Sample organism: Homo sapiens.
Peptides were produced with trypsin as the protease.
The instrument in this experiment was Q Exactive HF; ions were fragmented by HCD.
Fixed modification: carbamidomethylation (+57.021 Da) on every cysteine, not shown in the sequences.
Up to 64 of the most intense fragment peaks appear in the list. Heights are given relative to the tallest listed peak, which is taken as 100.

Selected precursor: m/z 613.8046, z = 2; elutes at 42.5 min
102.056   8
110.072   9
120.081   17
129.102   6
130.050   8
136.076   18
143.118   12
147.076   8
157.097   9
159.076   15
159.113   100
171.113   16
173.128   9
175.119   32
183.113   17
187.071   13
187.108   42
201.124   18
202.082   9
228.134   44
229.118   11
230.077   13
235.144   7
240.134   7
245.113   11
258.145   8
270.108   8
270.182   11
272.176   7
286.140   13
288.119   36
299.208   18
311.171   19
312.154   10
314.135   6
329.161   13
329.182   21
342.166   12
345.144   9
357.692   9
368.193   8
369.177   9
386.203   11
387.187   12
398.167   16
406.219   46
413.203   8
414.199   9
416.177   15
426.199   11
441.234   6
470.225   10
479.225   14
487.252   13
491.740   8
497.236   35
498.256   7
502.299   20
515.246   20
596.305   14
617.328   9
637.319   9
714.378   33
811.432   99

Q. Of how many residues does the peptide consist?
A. A total of 11 residues.

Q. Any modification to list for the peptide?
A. Modifications to report: none.

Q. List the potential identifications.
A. SVNDPPDVLDR
Probability: 0.99

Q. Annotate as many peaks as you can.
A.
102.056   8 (?)
110.072   9 (?)
120.081   17 (?)
129.102   6 (?)
130.050   8 (?)
136.076   18 (?)
143.118   12 (?)
147.076   8 (?)
157.097   9 (?)
159.076   15 (?)
159.113   100 (a_2)
171.113   16 (?)
173.128   9 (?)
175.119   32 (y_1)
183.113   17 (?)
187.071   13 (?)
187.108   42 (b_2)
201.124   18 (?)
202.082   9 (?)
228.134   44 (?)
229.118   11 (?)
230.077   13 (?)
235.144   7 (?)
240.134   7 (?)
245.113   11 (?)
258.145   8 (?)
270.108   8 (?)
270.182   11 (?)
272.176   7 (?)
286.140   13 (?)
288.119   36 (?)
299.208   18 (?)
311.171   19 (?)
312.154   10 (internal PDV)
314.135   6 (?)
329.161   13 (?)
329.182   21 (?)
342.166   12 (?)
345.144   9 (?)
357.692   9 (y_6 2+)
368.193   8 (?)
369.177   9 (?)
386.203   11 (y_3-NH3)
387.187   12 (?)
398.167   16 (b_4-H2O)
406.219   46 (y_7 2+)
413.203   8 (?)
414.199   9 (?)
416.177   15 (b_4)
426.199   11 (internal VNDP)
441.234   6 (?)
470.225   10 (?)
479.225   14 (?)
487.252   13 (?)
491.740   8 (?)
497.236   35 (?)
498.256   7 (?)
502.299   20 (y_4)
515.246   20 (?)
596.305   14 (?)
617.328   9 (y_5)
637.319   9 (internal PPDVLD)
714.378   33 (y_6)
811.432   99 (y_7)

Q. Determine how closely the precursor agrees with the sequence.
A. The m/z calculates to 613.8042, so the error is +0.6 ppm.

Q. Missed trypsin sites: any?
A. It has none.